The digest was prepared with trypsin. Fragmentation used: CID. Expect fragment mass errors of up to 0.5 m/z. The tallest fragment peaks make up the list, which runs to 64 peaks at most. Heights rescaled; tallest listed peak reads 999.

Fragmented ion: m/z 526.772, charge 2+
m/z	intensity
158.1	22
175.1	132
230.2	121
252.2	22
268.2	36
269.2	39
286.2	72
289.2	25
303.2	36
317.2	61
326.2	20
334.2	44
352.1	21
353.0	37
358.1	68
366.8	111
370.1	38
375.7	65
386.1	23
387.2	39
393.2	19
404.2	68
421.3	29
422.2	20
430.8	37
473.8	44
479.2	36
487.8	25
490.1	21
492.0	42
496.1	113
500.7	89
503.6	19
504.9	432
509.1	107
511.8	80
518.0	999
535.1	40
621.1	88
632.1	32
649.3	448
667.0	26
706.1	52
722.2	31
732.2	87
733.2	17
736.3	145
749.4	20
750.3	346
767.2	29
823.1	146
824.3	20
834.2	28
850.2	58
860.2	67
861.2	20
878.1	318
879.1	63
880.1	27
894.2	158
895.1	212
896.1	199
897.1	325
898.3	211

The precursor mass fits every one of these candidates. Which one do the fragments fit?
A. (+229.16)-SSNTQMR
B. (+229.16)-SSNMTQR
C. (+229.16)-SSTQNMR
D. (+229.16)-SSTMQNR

B.

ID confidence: 99%
Assignments:
y1-NH3+ 158.1
y1+ 175.1
y4++ 268.2
y2-NH3+ 286.2
a1+ 289.2
y2+ 303.2
b1+ 317.2
a3+ 490.1
p-H2O++ 518.0
y4+ 535.1
y5+ 649.3
y6+ 736.3
b5+ 750.3